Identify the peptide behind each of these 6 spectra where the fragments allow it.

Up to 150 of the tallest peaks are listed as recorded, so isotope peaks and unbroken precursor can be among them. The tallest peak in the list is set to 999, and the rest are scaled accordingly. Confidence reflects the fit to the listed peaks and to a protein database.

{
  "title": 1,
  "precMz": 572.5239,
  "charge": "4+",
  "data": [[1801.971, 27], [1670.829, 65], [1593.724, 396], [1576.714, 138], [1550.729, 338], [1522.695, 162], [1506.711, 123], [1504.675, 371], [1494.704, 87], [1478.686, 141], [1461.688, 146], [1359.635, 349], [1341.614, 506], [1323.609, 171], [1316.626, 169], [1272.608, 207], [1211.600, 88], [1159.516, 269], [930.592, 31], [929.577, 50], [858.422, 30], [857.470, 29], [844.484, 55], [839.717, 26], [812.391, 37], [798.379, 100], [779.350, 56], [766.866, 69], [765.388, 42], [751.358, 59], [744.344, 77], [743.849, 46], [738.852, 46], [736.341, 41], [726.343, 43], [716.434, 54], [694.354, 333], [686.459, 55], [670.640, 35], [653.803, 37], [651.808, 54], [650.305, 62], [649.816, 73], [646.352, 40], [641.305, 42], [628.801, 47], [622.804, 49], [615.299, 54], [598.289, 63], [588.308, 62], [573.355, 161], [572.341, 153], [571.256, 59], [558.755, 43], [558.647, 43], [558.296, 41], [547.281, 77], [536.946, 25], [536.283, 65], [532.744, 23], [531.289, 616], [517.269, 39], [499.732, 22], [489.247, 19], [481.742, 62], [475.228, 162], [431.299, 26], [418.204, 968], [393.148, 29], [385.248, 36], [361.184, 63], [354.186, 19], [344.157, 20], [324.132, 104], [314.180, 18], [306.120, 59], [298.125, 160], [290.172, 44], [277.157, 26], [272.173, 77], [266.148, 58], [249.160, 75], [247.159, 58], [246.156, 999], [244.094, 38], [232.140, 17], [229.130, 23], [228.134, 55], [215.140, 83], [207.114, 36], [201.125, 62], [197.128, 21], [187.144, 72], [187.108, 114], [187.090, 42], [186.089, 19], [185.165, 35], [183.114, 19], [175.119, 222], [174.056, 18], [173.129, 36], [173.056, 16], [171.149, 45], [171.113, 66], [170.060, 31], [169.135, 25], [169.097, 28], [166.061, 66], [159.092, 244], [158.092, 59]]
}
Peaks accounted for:
y1 175.119
y2 246.156
y3 361.184
y4 418.204
y5 531.289
y5 2+ 266.148
y6 694.354
y7 765.388
b9 1159.516
b10 1272.608
b11 1359.635
b12 1522.695
b13 1593.724
y1-NH3 158.092
y2-NH3 229.130
y3-NH3 344.157
y9-NH3 2+ 499.732
y13-NH3 2+ 738.852
b11-H2O 1341.614
b12-H2O 1504.675
b13-NH3 1576.714
internal-LG 171.113
internal-GD 173.056
internal-IS-CO 173.129
internal-IS-H2O 183.114
internal-IS 201.125
internal-GDA 244.094
internal-YL-CO 249.160
internal-YL 277.157
y2 isotope 247.159
Candidate peptides: {"EHSDK[Succinyl]PLHDISYAYLGDAR": "75%"}

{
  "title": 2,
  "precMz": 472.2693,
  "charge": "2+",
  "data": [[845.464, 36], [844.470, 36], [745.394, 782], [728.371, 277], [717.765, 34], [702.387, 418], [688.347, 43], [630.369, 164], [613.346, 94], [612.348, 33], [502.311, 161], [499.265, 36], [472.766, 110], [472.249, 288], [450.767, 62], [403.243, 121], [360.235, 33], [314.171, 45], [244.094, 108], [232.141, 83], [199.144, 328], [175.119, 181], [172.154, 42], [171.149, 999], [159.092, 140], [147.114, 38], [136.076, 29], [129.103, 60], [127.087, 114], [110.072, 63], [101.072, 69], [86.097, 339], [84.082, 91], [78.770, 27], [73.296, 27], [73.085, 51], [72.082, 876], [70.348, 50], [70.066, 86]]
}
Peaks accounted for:
y1 175.119
y2 232.141
y3 403.243
y4 502.311
y5 630.369
y6 745.394
y7 844.470
b2 199.144
b3 314.171
y5-NH3 613.346
y6-NH3 728.371
a2 171.149
internal-DQ 244.094
immonium V 72.082
immonium Q 101.072
immonium V isotope 73.085
a2 isotope 172.154
Candidate peptides: {"VVDQVK[Carbamyl]GR": "90%"}
Modifications: carbamylation on K6
From protein: 4-hydroxy-tetrahydrodipicolinate synthase (dapA, Q9I4W3)

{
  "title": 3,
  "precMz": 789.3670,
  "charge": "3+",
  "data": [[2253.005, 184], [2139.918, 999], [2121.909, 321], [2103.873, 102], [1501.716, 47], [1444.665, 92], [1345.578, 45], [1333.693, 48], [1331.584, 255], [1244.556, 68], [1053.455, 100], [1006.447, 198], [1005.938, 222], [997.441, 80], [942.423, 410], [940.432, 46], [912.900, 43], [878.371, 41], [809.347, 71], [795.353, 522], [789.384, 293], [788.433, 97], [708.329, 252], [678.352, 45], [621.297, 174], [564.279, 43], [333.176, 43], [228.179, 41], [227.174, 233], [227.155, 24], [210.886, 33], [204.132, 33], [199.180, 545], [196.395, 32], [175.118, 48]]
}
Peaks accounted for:
y1 175.118
y5 564.279
y6 621.297
y7 708.329
y8 795.353
y9 942.423
y12 1244.556
y13 1331.584
y14 1444.665
y17 2+ 912.900
y19 2+ 1005.938
y20 2139.918
y21 2253.005
b2 227.174
y10-NH3 1053.455
y19-NH3 2+ 997.441
y20-H2O 2121.909
a2 199.180
b2 isotope 228.179
y19 2+ isotope 1006.447
Candidate peptides: {"LLEGEDAH[Carbamidomethyl]LSSSQFSSGSQSSR": "50%", "LLEGED[Carbamidomethyl]AHLSSSQFSSGSQSSR": "20%"}
The fragments leave the site open.

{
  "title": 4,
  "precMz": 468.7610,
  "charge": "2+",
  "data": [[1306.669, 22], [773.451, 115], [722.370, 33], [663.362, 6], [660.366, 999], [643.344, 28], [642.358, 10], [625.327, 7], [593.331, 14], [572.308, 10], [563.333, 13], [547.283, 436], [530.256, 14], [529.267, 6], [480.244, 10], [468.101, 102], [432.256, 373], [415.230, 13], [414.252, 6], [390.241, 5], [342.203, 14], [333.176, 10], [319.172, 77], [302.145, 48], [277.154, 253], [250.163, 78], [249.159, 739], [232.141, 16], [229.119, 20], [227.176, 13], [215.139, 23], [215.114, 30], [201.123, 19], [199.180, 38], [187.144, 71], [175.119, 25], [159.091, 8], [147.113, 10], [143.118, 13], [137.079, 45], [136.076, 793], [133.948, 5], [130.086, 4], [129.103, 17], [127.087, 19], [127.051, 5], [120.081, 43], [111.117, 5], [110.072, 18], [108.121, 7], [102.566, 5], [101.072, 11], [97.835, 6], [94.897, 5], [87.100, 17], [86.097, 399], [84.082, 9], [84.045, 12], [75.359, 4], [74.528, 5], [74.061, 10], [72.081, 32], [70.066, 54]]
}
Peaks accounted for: no assignments
Candidate peptides: unidentified

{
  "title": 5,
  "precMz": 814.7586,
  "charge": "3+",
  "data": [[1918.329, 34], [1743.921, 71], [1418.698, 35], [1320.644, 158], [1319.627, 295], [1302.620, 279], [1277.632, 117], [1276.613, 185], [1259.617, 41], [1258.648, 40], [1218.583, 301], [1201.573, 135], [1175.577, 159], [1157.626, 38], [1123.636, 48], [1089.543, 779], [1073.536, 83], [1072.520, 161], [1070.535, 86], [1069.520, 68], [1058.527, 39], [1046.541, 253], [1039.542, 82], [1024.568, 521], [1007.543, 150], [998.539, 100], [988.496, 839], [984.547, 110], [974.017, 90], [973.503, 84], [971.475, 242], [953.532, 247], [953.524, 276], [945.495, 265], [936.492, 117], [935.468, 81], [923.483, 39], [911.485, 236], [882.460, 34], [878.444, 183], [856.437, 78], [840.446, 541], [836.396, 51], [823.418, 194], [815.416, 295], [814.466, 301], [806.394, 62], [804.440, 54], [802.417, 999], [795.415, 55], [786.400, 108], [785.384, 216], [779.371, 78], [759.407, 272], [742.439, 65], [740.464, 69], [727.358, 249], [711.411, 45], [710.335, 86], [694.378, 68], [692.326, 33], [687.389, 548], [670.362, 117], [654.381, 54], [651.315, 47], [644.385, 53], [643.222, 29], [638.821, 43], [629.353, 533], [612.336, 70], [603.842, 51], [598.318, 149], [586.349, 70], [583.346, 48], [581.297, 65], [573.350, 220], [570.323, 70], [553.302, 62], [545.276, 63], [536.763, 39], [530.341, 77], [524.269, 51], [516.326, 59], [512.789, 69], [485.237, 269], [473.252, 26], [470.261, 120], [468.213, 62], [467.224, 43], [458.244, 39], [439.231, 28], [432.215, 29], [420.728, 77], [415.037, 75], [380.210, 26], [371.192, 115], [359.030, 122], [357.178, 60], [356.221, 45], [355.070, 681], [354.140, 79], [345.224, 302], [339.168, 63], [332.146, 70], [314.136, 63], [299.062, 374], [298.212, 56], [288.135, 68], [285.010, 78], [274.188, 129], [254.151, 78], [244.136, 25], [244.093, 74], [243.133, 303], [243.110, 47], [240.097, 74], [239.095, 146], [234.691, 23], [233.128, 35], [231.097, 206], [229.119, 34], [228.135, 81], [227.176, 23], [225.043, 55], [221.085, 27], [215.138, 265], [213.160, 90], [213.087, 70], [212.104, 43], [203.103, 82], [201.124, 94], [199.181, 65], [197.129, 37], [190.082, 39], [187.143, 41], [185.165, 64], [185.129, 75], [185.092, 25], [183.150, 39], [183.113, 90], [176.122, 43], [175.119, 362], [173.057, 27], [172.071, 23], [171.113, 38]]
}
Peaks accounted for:
y1 175.119
y2 274.188
y3 345.224
y4 516.326
y5 573.350
y6 687.389
y7 802.417
y8 988.496
y9 1089.543
y9 2+ 545.276
y10 1218.583
y11 1319.627
y12 1418.698
b2 243.133
b3 371.192
b4 485.237
b5 598.318
b6 727.358
b7 840.446
b8 953.532
b9 1024.568
b10 1123.636
y6-NH3 670.362
y7-NH3 785.384
y8-NH3 971.475
y9-NH3 1072.520
y9-NH3 2+ 536.763
y11-NH3 1302.620
y11-H2O 2+ 651.315
b4-H2O 467.224
b4-NH3 468.213
b5-NH3 581.297
b6-NH3 710.335
b7-NH3 823.418
b9-NH3 1007.543
a2 215.138
a5 570.323
internal-AV 171.113
internal-NG 172.071
internal-VT-H2O 183.113
internal-LA 185.129
internal-LL-CO 199.181
internal-VT 201.124
internal-TE-CO 203.103
internal-TE-H2O 213.087
internal-LL 227.176
internal-NL 228.135
internal-TE 231.097
internal-QN 243.110
internal-TW 288.135
internal-LLA 298.212
internal-TET-H2O 314.136
internal-TET 332.146
internal-NLE-H2O 339.168
internal-LEL 356.221
internal-NLE 357.178
internal-NLEL 470.261
y1 isotope 176.122
b2 isotope 244.136
Candidate peptides: {"IEQNLELLAVTETWDNGK[Carbamyl]AVR": "90%"}
Modifications: carbamylation on K18

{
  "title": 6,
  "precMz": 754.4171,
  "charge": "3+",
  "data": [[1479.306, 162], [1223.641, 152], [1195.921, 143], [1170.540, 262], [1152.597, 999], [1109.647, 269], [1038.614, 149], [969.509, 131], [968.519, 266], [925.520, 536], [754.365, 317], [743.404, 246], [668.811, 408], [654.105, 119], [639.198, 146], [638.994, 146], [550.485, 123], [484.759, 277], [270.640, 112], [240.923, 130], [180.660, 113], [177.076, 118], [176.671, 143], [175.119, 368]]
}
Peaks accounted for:
y1 175.119
y6 743.404
y8 968.519
y8 2+ 484.759
y10 1152.597
y11 1223.641
b7 925.520
b8 1038.614
b9 1109.647
Candidate peptides: {"RNQK[Carbamyl]LIEIAPSPQLTPEQR": "35%"}

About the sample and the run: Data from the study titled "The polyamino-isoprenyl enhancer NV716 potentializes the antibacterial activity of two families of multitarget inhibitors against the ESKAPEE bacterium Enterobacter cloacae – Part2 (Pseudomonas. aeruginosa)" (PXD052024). Source species: Pseudomonas aeruginosa BWHPSA046. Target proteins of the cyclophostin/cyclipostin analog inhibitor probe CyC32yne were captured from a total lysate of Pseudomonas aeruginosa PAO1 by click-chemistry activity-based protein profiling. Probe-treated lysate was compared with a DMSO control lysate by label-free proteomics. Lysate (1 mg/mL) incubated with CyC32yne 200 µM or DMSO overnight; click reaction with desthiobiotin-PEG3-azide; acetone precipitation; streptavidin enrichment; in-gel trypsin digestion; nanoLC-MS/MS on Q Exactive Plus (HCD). The sample was digested using trypsin. Which instrument? Q Exactive Plus. Peaks come from MaxQuant's processed lists, in which most multiply charged fragments are given as 1+.